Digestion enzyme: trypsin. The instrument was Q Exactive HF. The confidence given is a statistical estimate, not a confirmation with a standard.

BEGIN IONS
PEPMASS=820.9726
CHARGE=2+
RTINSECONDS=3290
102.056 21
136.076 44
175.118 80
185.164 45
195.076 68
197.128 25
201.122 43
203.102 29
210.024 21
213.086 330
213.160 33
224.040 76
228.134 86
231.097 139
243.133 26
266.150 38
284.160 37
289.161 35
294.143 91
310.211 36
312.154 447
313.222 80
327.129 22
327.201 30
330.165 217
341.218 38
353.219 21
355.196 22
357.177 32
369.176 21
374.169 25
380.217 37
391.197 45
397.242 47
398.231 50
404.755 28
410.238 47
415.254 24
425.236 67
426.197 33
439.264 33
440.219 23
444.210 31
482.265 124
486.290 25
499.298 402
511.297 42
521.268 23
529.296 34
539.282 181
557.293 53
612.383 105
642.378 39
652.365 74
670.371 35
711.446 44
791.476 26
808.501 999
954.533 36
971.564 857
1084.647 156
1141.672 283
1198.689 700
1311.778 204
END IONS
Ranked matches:
* ETVLGGIYPVLPLGGR	99%
Modifications: none
Monoisotopic mass: 1639.9297 Da
Matched intensity: 86%
Backbone bonds with an ion: 12 of 15
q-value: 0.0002
Observed mass: 1639.931 Da
Peaks accounted for: y8 808.50, y9 971.56, y12 1198.69, b3-H2O 312.15, y5 499.30, b2-H2O 213.09, y11 1141.67, b3 330.17, y13 1311.78, b6-H2O 539.28, y10 1084.65, b2 231.10, b5-H2O 482.27, y6 612.38, int(LGG) 228.13, y1 175.12, b7-H2O 652.37, b4-H2O 425.24, b6 557.29, int(GGIY) 391.20, int(VL-CO) 185.16, y7 711.45, immonium Y 136.08, int(TV) 201.12, a7 642.38, int(LGGI) 341.22, int(PVL) 310.21, y9-NH3 954.53, b7 670.37, y3 289.16, a6 529.30, int(VL) 213.16, int(VLGG) 327.20, a2 203.10, y8++ 404.76, y8-NH3 791.48, int(PV) 197.13, y9++ 486.29, a1 102.06